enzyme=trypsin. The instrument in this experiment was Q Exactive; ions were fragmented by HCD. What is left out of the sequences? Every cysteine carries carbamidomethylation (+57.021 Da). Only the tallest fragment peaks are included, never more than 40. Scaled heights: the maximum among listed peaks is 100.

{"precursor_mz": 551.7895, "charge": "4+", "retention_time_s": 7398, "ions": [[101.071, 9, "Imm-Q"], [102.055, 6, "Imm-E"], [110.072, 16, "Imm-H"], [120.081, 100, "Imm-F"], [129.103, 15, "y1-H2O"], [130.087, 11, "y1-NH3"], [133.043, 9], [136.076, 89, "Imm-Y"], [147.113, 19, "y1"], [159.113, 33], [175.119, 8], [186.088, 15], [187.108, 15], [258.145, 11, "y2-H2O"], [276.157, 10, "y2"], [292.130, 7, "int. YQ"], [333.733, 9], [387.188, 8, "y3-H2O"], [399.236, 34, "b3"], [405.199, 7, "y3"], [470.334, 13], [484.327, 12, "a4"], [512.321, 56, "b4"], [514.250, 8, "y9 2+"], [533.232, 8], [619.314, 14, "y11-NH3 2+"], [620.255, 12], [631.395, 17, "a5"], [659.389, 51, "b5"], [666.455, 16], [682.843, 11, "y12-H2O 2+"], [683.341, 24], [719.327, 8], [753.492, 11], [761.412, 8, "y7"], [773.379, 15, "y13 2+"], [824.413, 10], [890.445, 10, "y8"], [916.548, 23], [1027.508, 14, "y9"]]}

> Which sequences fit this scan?
RLELFYQQVHEAATIEEK [confident]